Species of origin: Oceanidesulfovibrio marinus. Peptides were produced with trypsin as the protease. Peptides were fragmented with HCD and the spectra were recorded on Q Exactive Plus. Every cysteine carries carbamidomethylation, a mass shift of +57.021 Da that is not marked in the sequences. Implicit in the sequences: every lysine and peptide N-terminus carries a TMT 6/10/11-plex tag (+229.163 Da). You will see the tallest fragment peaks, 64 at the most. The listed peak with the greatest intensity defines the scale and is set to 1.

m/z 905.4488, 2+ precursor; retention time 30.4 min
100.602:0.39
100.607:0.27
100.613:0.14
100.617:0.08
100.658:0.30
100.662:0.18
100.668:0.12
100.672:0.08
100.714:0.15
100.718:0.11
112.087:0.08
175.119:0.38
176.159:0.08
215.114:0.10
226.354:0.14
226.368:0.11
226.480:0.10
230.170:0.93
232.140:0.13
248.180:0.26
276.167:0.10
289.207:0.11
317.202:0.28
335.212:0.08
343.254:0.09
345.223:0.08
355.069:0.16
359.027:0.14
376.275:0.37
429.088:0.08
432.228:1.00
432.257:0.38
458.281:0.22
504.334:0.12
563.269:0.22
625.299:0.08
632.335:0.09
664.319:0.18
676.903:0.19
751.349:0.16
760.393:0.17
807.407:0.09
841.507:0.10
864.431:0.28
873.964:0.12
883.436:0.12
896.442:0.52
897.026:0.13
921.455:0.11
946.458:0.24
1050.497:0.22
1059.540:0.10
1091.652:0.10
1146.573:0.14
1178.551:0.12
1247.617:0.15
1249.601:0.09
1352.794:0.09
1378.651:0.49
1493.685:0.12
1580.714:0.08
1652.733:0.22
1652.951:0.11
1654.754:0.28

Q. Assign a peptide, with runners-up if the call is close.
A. SDMTSLGEQAESIGR [secure]

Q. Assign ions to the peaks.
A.
175.119,y1
232.140,y2
345.223,y3
432.257,y4
632.335,y6
760.393,y7
946.458,y9
1059.540,y10
1146.573,y11
1247.617,y12
1493.685,y14
317.202,b1
432.228,b2
563.269,b3
664.319,b4
751.349,b5
864.431,b6
921.455,b7
1050.497,b8
1178.551,b9
1249.601,b10
215.114,y2-NH3
289.207,a1
896.442,parent-H2O 2+
112.087,immonium R-NH3
230.170,cleaved tag

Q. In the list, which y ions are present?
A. y1, y2, y3, y4, y6, y7, y9, y10, y11, y12 and y14.

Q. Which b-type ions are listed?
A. b1, b2, b3, b4, b5, b6, b7, b8, b9 and b10.

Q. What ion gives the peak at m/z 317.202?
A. The peak at m/z 317.202 is b1: the first residue (S), charge 1+.

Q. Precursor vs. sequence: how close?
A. With a calculated m/z of 905.4461, the error comes to +2.9 ppm.